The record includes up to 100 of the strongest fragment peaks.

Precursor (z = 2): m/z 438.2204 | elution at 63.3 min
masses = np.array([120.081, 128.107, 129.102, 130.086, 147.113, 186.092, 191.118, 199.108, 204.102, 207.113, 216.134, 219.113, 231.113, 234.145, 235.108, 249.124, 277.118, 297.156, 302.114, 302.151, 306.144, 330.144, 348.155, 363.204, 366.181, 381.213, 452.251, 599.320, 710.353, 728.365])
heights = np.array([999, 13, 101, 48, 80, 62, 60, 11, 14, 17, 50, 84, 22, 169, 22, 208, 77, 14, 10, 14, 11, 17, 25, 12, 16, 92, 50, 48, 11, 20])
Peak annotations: y1 +K (147.113), y2 +S (234.145), y3 +F (381.213), y4 +A (452.251), y5 +F (599.320), y6 +E (728.365), b2 +FE (277.118), y1-H2O (129.102), y1-NH3 (130.086), y2-H2O (216.134), y3-H2O (363.204), y6-H2O (710.353), a2 (249.124), internal FA-CO (191.118), internal FS-CO (207.113), internal FA (219.113), internal FS (235.108), internal AFS (306.144), internal EFA-H2O (330.144), internal EFA (348.155), internal FAF (366.181), F immonium (120.081)
Peptide matches:
* FEFAFSK (99%)
Modifications: none; Formula: C44H58N8O11; Theoretical neutral mass: 874.4225 Da; Precursor error: +4.3 ppm; Backbone bonds with an ion: 6 of 6; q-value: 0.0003; Species: Treponema denticola; Neutral mass: 874.426 Da

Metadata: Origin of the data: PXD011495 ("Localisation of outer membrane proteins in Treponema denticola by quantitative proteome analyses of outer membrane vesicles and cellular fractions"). The analysed material came from Treponema denticola ATCC 35405. Experimental condition: strain: ATCC 35405. Digestion of the proteins employed trypsin. Fragment spectra were generated by HCD and measured on Q Exactive.